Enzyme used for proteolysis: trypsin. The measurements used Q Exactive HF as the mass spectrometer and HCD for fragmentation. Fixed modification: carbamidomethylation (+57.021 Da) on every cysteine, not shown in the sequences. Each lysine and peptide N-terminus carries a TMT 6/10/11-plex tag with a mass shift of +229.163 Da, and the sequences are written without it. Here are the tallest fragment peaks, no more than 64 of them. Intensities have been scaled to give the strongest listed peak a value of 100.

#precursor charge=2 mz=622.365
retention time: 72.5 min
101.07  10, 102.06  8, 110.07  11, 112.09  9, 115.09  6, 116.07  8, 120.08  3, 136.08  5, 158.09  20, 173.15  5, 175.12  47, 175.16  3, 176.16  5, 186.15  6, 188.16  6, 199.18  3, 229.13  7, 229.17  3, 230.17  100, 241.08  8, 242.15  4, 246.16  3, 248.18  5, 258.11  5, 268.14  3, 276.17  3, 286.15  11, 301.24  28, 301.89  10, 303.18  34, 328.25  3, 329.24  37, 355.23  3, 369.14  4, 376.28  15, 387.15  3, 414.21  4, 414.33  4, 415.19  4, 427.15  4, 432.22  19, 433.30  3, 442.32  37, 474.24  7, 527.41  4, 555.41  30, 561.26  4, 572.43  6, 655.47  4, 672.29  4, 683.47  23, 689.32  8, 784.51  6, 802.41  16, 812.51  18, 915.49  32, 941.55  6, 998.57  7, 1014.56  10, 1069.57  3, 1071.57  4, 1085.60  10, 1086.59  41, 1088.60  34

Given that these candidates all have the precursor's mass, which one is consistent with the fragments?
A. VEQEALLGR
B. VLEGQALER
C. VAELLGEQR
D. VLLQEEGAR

D fits best. b and y ions matched to peaks: 3 for A, 5 for B, 7 for C and 15 for D.

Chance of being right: 0.99
Matched peaks: 101.07 -> immonium Q; 102.06 -> immonium E; 112.09 -> immonium R-NH3; 158.09 -> y1-NH3; 175.12 -> y1; 229.13 -> y2-NH3; 230.17 -> intact tag; 242.15 -> internal-LQ; 246.16 -> y2; 258.11 -> internal-QE; 286.15 -> y3-NH3; 301.24 -> a1; 303.18 -> y3; 329.24 -> b1; 355.23 -> internal-LLQ; 369.14 -> internal-QEE-H2O; 387.15 -> internal-QEE; 414.21 -> y4-H2O; 414.33 -> a2; 415.19 -> y4-NH3; 432.22 -> y4; 442.32 -> b2; 527.41 -> a3; 555.41 -> b3; 561.26 -> y5; 655.47 -> a4; 672.29 -> y6-NH3; 683.47 -> b4; 689.32 -> y6; 784.51 -> a5; 802.41 -> y7; 812.51 -> b5; 915.49 -> y8; 941.55 -> b6; 998.57 -> b7